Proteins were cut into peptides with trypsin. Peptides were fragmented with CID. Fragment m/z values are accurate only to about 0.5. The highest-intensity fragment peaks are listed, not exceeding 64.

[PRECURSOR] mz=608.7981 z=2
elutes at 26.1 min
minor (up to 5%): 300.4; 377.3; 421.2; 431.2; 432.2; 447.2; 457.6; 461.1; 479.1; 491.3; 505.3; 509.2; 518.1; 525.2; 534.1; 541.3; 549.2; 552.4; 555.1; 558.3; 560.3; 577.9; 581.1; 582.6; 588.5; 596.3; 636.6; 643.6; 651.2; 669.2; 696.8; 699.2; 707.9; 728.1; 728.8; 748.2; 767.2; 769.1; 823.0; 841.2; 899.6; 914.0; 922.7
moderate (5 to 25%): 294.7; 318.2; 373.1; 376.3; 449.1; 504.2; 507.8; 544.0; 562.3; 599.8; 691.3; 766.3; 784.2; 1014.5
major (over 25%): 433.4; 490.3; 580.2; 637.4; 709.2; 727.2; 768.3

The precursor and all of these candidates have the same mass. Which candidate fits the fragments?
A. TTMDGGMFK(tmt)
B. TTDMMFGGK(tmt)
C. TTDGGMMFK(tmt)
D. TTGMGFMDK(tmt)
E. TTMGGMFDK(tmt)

B: TTDMMFGGK(tmt). Per candidate, the matched b and y ions number 7 for A, 15 for B, 9 for C, 8 for D and 7 for E.

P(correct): 99%
Ions assigned: 318.2 = b3, 376.3 = y1, 377.3 = y1 iso1, 431.2 = b4-H2O, 433.4 = y2, 449.1 = b4, 490.3 = y3, 491.3 = y3 iso1, 507.8 = y7++, 558.3 = y8++, 562.3 = b5-H2O, 580.2 = b5, 581.1 = b5 iso1, 599.8 = prec-H2O++, 637.4 = y4, 709.2 = b6-H2O, 727.2 = b6, 728.1 = b6 iso1, 766.3 = b7-H2O, 767.2 = b7-H2O iso1, 768.3 = y5, 784.2 = b7, 841.2 = b8, 899.6 = y6, 1014.5 = y7